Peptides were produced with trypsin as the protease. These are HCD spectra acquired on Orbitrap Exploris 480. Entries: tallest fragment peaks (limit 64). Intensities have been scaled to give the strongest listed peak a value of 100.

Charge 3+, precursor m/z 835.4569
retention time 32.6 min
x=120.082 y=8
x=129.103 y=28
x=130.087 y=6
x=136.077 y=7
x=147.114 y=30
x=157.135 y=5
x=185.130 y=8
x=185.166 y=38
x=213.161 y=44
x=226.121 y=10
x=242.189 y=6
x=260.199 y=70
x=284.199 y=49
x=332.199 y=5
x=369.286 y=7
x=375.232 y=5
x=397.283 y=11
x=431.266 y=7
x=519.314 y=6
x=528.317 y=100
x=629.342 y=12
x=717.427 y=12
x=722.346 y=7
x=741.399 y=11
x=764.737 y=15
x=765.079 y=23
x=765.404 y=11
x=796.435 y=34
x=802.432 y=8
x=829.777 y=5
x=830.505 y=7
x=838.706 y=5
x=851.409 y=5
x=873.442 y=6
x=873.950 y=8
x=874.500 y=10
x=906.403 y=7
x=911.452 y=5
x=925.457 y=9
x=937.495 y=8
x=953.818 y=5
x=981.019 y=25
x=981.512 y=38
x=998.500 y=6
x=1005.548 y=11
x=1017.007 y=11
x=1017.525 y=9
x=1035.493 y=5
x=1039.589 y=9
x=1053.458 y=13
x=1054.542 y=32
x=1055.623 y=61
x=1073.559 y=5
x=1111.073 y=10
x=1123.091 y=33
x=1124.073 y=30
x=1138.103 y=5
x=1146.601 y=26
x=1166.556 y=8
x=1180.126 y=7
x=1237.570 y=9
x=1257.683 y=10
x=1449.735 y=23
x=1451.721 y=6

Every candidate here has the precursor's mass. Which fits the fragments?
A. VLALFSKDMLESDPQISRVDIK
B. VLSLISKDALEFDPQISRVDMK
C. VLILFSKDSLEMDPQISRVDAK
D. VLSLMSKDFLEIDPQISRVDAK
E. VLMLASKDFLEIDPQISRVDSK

A fits best. Per candidate, the matched b and y ions number 21 for A, 4 for B, 3 for C, 6 for D and 7 for E.

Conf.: 99%
Peak labels:
m/z 528.317: y9++
m/z 260.199: y2
m/z 1055.623: y9
m/z 284.199: b3
m/z 213.161: b2
m/z 185.166: a2
m/z 981.512: y17++ 13C
m/z 1123.091: b20++
m/z 1054.542: y18++
m/z 147.114: y1
m/z 129.103: y1-H2O
m/z 1146.601: y20++
m/z 981.019: y17++
m/z 1449.735: b13
m/z 764.737: y20+++
m/z 629.342: y11++
m/z 717.427: y6
m/z 1005.548: b9
m/z 741.399: y13-H2O++
m/z 397.283: b4
m/z 1111.073: y19++
m/z 874.500: b8
m/z 226.121: int. PQ
m/z 1257.683: y11
m/z 802.432: y21+++
m/z 873.950: y15++ 13C
m/z 937.495: y16++
m/z 120.082: imm F
m/z 185.130: int. LA
m/z 369.286: a4
m/z 830.505: y7
m/z 873.442: y15++
m/z 130.087: y1-NH3
m/z 242.189: y2-H2O
m/z 519.314: y9-H2O++
m/z 829.777: p-NH3+++
m/z 157.135: int. LA-CO
m/z 1138.103: y20-NH3++
m/z 332.199: int. ALF